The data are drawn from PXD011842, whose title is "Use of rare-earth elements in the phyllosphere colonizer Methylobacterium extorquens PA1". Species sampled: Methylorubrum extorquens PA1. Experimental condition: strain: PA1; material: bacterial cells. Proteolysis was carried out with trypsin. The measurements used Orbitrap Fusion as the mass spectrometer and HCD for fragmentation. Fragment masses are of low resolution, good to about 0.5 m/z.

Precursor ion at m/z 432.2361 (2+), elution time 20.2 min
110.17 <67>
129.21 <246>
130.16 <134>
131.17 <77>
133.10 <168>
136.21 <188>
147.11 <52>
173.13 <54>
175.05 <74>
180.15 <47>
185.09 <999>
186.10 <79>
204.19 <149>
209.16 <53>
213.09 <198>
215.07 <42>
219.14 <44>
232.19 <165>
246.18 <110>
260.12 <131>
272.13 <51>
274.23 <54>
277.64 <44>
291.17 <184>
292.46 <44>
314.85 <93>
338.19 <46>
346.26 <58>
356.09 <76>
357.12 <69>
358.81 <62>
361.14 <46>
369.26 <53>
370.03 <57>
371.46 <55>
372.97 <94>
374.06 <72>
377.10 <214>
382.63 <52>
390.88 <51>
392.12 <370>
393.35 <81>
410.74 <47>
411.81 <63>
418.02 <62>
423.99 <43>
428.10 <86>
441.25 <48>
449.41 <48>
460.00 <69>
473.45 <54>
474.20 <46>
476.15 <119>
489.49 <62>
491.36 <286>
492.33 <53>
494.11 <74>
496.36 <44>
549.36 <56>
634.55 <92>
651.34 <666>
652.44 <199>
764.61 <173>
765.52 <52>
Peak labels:
147.11	y1 +K
204.19	y2 +G
291.17	y3 +S
392.12	y4 +T
491.36	y5 +V
246.18	y5(2+)
651.34	y6 +C[Carbamidomethyl]
764.61	y7 +L
213.09	b2 +VL
372.97	b3 +C[Carbamidomethyl]
129.21	y1-H2O
274.23	y3-NH3
185.09	a2
492.33	y5 13C
652.44	y6 13C
765.52	y7 13C
Interpretation: VLC[Carbamidomethyl]VTSGK
Estimated confidence: 0.99
Modified residues: carbamidomethylation on C3
Elemental formula: C36H66N10O12S
Mass error: -0.7 ppm
Explained intensity: 52%
Backbone bonds with an ion: 7 of 7
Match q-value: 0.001
Protein: Septum site-determining protein MinD (minD, A0A1S1P9K6)
Residues: 4-11
Precursor neutral mass: 862.458 Da